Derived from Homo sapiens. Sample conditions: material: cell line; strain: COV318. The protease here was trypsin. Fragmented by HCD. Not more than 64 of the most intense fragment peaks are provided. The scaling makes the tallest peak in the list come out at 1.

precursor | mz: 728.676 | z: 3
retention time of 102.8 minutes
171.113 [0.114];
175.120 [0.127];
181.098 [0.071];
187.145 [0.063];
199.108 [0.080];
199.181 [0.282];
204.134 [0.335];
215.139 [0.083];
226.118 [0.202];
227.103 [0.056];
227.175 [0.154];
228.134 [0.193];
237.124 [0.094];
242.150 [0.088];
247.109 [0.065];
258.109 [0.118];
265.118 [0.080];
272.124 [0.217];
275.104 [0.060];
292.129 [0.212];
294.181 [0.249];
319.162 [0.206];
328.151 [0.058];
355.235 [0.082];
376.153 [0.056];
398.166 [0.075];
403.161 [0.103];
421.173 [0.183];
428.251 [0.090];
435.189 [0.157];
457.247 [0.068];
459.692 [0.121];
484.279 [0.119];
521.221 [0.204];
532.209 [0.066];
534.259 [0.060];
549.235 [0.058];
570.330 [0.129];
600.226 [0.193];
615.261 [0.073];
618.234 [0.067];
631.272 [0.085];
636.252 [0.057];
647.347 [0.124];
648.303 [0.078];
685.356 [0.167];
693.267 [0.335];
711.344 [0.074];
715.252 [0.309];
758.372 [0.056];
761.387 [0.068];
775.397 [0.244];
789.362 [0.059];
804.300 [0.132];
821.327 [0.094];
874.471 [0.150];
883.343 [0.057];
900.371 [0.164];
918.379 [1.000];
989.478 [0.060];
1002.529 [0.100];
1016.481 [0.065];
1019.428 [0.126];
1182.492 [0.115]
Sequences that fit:
#1 ILQEYQVQYTPQGDSDN(+0.98)GK, 99%
Chemical formula: C94H142N24O36; Bond coverage: 15 of 18; Source protein: Glutaminase kidney isoform, mitochondrial (GLS, O94925); Organism: Homo sapiens
Fragment matches: TP-CO internal at 171.113; TP-H2O internal at 181.098; TP internal at 199.108; a2 at 199.181; y2 at 204.134; PQ internal at 226.118; b2 at 227.175; QV internal at 228.134; YT-CO internal at 237.124; LQ internal at 242.150; YT-H2O internal at 247.109; QE internal at 258.109; YT internal at 265.118; YQ internal at 292.129; y3 at 319.162; b3 at 355.235; PQGD internal at 398.166; QEY-H2O internal at 403.161; QEY internal at 421.173; y9^2 at 459.692; b4 at 484.279; y5 at 521.221; LQEY internal at 534.259; QEYQ internal at 549.235; PQGDSD internal at 600.226; y6-H2O at 618.234; y6 at 636.252; b5 at 647.347; y7 at 693.267; b6-NH3 at 758.372; b6 at 775.397; y8-NH3 at 804.300; y8 at 821.327; b7 at 874.471; y9-H2O at 900.371; y9 at 918.379; b8 at 1002.529; y10 at 1019.428; y11 at 1182.492